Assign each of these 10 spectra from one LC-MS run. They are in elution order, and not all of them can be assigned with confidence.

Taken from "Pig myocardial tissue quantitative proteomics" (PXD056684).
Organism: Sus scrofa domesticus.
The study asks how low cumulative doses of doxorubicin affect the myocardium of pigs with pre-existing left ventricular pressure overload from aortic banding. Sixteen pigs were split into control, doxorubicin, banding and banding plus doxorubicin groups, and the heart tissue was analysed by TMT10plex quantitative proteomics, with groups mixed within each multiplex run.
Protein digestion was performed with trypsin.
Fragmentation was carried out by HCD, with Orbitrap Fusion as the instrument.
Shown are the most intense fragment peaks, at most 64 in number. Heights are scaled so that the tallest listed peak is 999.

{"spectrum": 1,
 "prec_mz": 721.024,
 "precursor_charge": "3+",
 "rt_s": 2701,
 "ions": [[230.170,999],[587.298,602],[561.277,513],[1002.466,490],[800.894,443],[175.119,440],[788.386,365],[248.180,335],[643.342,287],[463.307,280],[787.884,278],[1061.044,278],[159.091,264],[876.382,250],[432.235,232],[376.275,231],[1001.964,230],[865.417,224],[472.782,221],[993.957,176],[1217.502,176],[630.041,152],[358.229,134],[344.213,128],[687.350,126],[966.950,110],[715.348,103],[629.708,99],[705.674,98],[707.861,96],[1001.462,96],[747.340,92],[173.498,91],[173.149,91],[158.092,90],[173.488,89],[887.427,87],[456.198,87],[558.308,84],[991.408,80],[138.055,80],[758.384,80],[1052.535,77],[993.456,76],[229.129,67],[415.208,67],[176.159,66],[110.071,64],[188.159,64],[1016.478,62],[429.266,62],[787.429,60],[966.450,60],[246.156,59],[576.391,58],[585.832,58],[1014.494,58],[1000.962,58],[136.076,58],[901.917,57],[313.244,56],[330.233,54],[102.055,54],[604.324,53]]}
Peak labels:
102.055 imm(E)
158.092 y1-NH3
159.091 imm(W)
175.119 y1
229.129 y2-NH3
230.170 whole tag
246.156 y2
344.213 b1
415.208 y3-NH3
432.235 y3
472.782 b4²⁺
561.277 y4
585.832 b6²⁺
587.298 b3
643.342 b7²⁺
707.861 b8²⁺
715.348 parent-NH3³⁺
747.340 y6
787.884 y11²⁺
788.386 y11²⁺ 13C
800.894 b10²⁺
865.417 b11²⁺
876.382 y7
991.408 y8
1217.502 y10
Match: [+229.1629]-NQN[+0.9840]K[+229.1629]PEDEADEWAR
Probability correct: 95%
Close rivals: none
Chemical formula: C86[13C]8H143N23[15N]2O33

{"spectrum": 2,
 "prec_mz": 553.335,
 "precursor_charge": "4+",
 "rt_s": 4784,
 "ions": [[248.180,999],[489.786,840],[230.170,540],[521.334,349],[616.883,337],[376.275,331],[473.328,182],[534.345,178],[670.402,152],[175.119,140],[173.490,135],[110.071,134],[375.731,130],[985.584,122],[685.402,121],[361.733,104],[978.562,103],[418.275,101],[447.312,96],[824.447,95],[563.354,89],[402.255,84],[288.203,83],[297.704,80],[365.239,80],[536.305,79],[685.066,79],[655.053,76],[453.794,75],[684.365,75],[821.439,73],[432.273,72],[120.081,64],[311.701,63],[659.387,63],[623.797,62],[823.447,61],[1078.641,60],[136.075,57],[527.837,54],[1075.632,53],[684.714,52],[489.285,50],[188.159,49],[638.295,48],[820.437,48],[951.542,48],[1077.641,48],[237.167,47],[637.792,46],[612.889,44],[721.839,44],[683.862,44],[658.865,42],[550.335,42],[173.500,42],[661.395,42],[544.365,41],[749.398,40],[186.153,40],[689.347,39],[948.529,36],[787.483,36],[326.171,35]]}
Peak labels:
230.170 whole tag
237.167 y2²⁺
376.275 y1
402.255 b2
473.328 y2
527.837 b6²⁺
544.365 y3
563.354 b7²⁺
612.889 b8²⁺
659.387 y4
661.395 b9-H2O²⁺
670.402 b9²⁺
Match: [+229.1629]-ATPPTK[+229.1629]AVDPIDAPK[+229.1629] via the M+2 peak
Probability correct: 90%
Close rivals: none
Chemical formula: C92[13C]12H173N20[15N]3O28

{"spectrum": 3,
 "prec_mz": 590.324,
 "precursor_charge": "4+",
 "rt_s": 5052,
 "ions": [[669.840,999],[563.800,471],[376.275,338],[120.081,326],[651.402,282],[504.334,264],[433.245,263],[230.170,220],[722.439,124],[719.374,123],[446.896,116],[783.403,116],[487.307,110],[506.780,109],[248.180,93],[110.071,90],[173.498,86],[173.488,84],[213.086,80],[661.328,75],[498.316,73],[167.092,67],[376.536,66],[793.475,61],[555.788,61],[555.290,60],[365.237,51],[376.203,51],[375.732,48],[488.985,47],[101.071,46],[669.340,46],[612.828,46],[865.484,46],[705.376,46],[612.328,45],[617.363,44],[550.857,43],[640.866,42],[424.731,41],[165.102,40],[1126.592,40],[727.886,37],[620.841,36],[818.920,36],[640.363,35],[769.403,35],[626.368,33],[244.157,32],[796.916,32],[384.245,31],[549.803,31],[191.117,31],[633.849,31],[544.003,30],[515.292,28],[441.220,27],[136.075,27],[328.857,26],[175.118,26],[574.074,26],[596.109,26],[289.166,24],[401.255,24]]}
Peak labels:
101.071 imm(Q)
110.071 imm(H)
120.081 imm(F)
213.086 internal PD
230.170 whole tag
244.157 y2-NH3²⁺
289.166 b5³⁺
375.732 b4²⁺
376.203 b7³⁺
376.275 y1
376.536 b7³⁺ 13C
424.731 b5-NH3²⁺
433.245 b5²⁺
446.896 b9³⁺
487.307 y2-NH3
504.334 y2
506.780 b6²⁺
555.290 b7-NH3²⁺
555.788 b7-NH3²⁺ 13C
563.800 b7²⁺
612.328 b8²⁺
612.828 b8²⁺ 13C
651.402 y3
661.328 b9-NH3²⁺
669.840 b9²⁺
719.374 b10²⁺
722.439 y4
783.403 b11²⁺
793.475 y5
818.920 b12²⁺
865.484 b5
1126.592 b7
Match: [+229.1629]-RLGH[+57.0215]DFNPDVQAAFQK[+229.1629]
Probability correct: 70%
Close rivals: something unlisted [30%]

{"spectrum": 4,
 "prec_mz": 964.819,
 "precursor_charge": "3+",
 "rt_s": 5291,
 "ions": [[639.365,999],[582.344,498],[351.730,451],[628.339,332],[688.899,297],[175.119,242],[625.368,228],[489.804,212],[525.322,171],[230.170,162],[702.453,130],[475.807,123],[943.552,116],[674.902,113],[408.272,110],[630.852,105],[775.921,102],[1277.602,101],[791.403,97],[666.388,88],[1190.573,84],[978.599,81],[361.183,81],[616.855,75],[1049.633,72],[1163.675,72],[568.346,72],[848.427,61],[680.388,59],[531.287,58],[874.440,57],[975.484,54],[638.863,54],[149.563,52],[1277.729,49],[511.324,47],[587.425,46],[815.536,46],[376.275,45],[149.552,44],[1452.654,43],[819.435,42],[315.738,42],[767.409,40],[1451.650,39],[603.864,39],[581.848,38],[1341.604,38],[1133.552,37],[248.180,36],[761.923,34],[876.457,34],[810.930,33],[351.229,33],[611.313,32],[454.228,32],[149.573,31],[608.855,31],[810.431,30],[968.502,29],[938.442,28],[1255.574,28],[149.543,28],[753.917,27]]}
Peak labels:
175.119 y1
230.170 whole tag
351.730 b2²⁺
587.425 b1
630.852 b8-NH3²⁺
639.365 b8²⁺
702.453 b2
810.431 b12-NH3²⁺
810.930 b12-NH3²⁺ 13C
1255.574 y10
1277.729 b8
Match: [+229.1629]-K[+229.1629]DAGRFSGSSQGC[+57.0215]GVC[+57.0215]VFVC[+57.0215]VR via the M+1 peak
Probability correct: 25%
Close rivals: [+229.1629]-K[+229.1629]DAGRFSGSSQ[+0.9840]GC[+57.0215]GVC[+57.0215]VFVC[+57.0215]VR [10%]; something unlisted [65%]
Deamidation and a 13C precursor both add about 1 Da.

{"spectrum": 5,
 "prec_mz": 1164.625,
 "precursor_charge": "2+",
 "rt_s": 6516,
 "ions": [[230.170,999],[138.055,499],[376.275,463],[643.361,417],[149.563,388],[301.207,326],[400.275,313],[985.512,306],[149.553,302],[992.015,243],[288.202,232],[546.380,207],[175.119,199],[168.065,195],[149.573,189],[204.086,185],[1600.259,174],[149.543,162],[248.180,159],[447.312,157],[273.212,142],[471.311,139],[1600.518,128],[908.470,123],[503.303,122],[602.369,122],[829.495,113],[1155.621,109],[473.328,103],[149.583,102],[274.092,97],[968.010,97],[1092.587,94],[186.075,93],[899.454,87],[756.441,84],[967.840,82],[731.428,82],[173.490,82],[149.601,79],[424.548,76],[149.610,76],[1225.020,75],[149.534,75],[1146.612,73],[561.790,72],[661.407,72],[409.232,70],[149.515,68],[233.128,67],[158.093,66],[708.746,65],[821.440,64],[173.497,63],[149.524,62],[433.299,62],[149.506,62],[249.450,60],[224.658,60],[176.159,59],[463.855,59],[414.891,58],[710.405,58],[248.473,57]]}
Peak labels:
230.170 whole tag
273.212 a1
301.207 b1
376.275 y1
400.275 b2
447.312 y2
471.311 b3
546.380 y3
561.790 b10²⁺
643.361 b5
661.407 y4
756.441 b6
821.440 y5
908.470 y6
985.512 b9
1092.587 y8
Match: [+229.1629]-AVAGDLGGDHLALSC[+57.0215]DVAK[+229.1629] via the M+1 peak
Probability correct: 99%
Close rivals: none
Chemical formula: C94[13C]8H169N25[15N]2O32S

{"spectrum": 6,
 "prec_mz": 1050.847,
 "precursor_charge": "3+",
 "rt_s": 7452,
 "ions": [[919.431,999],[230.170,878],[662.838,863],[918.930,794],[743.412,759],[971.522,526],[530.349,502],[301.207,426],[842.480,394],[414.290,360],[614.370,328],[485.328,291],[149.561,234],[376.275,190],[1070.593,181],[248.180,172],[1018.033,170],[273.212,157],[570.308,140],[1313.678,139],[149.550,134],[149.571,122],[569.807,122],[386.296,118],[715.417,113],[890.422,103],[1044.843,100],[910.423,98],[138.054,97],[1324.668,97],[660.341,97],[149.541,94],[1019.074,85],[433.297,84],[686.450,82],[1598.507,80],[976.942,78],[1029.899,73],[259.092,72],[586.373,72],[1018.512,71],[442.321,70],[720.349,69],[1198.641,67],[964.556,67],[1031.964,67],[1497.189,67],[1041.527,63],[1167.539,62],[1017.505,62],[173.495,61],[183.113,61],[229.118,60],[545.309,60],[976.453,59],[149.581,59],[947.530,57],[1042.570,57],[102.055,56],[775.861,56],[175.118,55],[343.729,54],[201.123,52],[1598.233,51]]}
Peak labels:
102.055 imm(E)
201.123 internal EV-CO
229.118 internal EV
230.170 whole tag
259.092 internal EE
273.212 a1
301.207 b1
343.729 y4²⁺
376.275 y1
386.296 a2
414.290 b2
433.297 y2
485.328 b3
530.349 y3
586.373 a4
614.370 b4
686.450 y4
715.417 a5
743.412 b5
842.480 b6
910.423 y14-H2O²⁺
919.431 y14²⁺
947.530 y6-NH3
964.556 y6
971.522 b7
976.942 y15²⁺
1031.964 y16-H2O²⁺
1044.843 parent-H2O³⁺
1070.593 b8
1198.641 b9
1313.678 b10
Match: [+229.1629]-ALAEEVEVQDGPNE[+43.9898]DGEMFMRPGK[+229.1629]
Probability correct: 40%
Close rivals: [+229.1629]-ALAEEVEVQDGPNEDGE[+43.9898]MFMRPGK[+229.1629] [40%]; something unlisted [20%]
These differ only in where the modification sits.

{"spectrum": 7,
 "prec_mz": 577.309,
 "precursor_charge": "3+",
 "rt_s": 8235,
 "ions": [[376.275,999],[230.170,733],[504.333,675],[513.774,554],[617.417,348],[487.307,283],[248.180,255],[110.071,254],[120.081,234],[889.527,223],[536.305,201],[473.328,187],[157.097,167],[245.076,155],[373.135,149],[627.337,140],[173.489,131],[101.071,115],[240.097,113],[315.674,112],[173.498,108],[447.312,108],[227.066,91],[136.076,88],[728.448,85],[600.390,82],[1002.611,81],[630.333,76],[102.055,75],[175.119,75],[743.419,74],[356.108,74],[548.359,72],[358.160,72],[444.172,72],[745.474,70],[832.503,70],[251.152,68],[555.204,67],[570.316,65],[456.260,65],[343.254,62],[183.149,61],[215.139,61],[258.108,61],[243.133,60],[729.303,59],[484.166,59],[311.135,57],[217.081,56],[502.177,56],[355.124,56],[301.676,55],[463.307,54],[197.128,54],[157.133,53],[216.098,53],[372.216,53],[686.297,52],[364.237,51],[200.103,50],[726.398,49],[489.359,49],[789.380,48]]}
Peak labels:
102.055 imm(E)
175.119 y1
230.170 whole tag
372.216 y9²⁺
456.260 y11²⁺
487.307 y5
570.316 parent-H2O³⁺
627.337 b5-H2O
726.398 y9-NH3
743.419 y9
Match: [+229.1629]-EGASANGPAGAGAGLAAR via the M+3 peak
Probability correct: 40%
Close rivals: something unlisted [60%]

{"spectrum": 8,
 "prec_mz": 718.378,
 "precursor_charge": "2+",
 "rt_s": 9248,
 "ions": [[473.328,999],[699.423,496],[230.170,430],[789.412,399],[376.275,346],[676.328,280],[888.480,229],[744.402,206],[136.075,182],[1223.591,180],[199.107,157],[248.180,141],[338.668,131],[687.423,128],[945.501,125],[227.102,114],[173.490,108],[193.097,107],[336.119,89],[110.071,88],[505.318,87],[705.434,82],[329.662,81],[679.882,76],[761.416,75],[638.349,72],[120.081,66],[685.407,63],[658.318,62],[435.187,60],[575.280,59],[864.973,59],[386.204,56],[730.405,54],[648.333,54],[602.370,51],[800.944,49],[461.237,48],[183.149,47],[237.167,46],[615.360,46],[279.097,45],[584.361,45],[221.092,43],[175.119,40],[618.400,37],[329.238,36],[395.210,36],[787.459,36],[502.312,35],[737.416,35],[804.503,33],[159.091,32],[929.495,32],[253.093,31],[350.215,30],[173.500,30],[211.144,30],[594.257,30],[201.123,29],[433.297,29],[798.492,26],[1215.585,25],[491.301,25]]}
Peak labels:
175.119 y1
230.170 whole tag
615.360 b4
730.405 b5
Match: [+229.1629]-GVTQDSIEEAR via the M+2 peak
Probability correct: 30%
Close rivals: [+229.1629]-EMGTLDVGIDR via the M+1 peak [10%]; something unlisted [60%]
The evidence is split between these peptides.

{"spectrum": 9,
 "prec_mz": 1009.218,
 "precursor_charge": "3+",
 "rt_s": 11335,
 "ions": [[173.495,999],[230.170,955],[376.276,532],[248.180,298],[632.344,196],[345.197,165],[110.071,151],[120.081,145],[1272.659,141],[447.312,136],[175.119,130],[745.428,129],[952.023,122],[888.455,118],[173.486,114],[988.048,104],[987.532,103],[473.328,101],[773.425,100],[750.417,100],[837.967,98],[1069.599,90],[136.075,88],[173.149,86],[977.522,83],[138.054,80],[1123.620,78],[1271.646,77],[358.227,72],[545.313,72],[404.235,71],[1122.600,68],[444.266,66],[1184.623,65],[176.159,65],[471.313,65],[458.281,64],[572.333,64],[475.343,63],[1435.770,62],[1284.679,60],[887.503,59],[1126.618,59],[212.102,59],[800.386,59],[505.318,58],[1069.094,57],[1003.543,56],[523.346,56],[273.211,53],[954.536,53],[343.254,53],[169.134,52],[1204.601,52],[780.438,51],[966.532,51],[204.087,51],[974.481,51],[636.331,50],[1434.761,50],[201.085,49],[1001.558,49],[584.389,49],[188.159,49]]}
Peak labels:
230.170 whole tag
345.197 b1
376.276 y1
447.312 y2
458.281 b2
545.313 b3
745.428 a5
750.417 y5
773.425 b5
837.967 b11²⁺
887.503 b12²⁺
888.455 b6
952.023 b13²⁺
1069.094 y16²⁺
1069.599 y16²⁺ 13C
1122.600 y9
1126.618 y17²⁺
Match: [+229.1629]-DLSIDDTSQIK[+229.1629]VEAMGLSSEAK[+229.1629] via the M+1 peak
Probability correct: 99%
Close rivals: none
Chemical formula: C121[13C]12H225N28[15N]3O45S

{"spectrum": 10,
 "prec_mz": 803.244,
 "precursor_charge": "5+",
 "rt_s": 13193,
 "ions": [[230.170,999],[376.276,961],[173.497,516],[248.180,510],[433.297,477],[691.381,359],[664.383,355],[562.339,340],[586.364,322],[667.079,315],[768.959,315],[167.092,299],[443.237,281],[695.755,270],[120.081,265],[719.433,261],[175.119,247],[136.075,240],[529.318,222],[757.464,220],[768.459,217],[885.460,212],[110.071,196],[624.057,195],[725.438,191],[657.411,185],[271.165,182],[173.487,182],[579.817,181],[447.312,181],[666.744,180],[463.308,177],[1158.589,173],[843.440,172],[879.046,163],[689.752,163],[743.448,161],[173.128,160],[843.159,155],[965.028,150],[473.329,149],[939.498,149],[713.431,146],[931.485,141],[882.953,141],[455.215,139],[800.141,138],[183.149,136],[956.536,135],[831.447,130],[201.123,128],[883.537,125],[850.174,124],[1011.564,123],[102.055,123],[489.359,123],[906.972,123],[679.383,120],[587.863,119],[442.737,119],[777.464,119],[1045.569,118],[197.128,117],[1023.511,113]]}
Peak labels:
102.055 imm(E)
110.071 imm(H)
230.170 whole tag
376.276 y1
433.297 y2
443.237 y5²⁺
562.339 y3
586.364 b9³⁺
624.057 b10³⁺
666.744 b11³⁺
667.079 b11³⁺ 13C
691.381 y4
695.755 b12³⁺
719.433 b13³⁺
800.141 b15³⁺
843.159 b16³⁺
879.046 b9²⁺
885.460 y5
Match: [+229.1629]-K[+229.1629]QLEAEK[+229.1629]LELQSALEEAEASLEH[+57.0215]EEGK[+229.1629]
Probability correct: 40%
Close rivals: something unlisted [60%]